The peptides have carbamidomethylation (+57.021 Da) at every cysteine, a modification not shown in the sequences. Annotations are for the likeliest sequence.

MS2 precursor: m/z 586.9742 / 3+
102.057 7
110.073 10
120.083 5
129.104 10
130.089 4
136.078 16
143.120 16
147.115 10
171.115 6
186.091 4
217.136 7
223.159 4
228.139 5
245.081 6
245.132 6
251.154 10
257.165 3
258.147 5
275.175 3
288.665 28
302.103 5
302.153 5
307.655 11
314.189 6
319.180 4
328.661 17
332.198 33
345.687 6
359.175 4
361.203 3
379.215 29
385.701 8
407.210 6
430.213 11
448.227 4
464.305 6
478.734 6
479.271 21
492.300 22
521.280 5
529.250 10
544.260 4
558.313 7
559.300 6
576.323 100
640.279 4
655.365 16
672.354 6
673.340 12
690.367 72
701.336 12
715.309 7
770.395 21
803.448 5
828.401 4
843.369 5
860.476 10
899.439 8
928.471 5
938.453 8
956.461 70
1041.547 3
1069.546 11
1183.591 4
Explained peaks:
m/z 147.115: y1+
m/z 275.175: y2+
m/z 332.198: y3+
m/z 479.271: y4+
m/z 576.323: y5+
m/z 288.665: y5++
m/z 690.367: y6+
m/z 345.687: y6++
m/z 803.448: y7+
m/z 860.476: y8+
m/z 379.215: b3+
m/z 492.300: b4+
m/z 655.365: b5+
m/z 770.395: b6+
m/z 385.701: b6++
m/z 899.439: b7+
m/z 956.461: b8+
m/z 478.734: b8++
m/z 1069.546: b9+
m/z 1183.591: b10+
m/z 129.104: y1-H2O+
m/z 130.089: y1-NH3+
m/z 257.165: y2-H2O+
m/z 258.147: y2-NH3+
m/z 314.189: y3-H2O+
m/z 559.300: y5-NH3+
m/z 673.340: y6-NH3+
m/z 544.260: y10-NH3++
m/z 361.203: b3-H2O+
m/z 319.180: b5-H2O++
m/z 938.453: b8-H2O+
m/z 464.305: a4+
m/z 928.471: a8+
m/z 1041.547: a9+
m/z 143.120: GI-CO internal
m/z 171.115: GI internal
m/z 186.091: GQ internal
m/z 217.136: PF-CO internal
m/z 223.159: HL-CO internal
m/z 228.139: IN internal
m/z 245.081: DE internal
m/z 245.132: PF internal
m/z 251.154: HL internal
m/z 302.103: DEG internal
m/z 302.153: PFG internal
m/z 359.175: NPF internal
m/z 430.213: PFGQ internal
m/z 529.250: HLYD internal
m/z 102.057: immonium E
m/z 110.073: immonium H
m/z 120.083: immonium F
m/z 136.078: immonium Y
Likeliest peptide: LQHLYDEGINPFGQK 99%
Modified residues: none
Monoisotopic mass: 1757.8737 Da
Precursor error: +15.4 ppm
Explained intensity: 89%
Bonds covered: 12 of 14
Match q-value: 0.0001
Source protein: Lysine--tRNA ligase (lysS, A0A291BXU3)
Order taken from the database: L1-H3

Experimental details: Sample details: material: bacterial cells; medium: meat simulation medium; time: exponential growth phase. Enzymatic digestion was performed using trypsin. The instrument in this experiment was Q Exactive HF-X; ions were fragmented by HCD.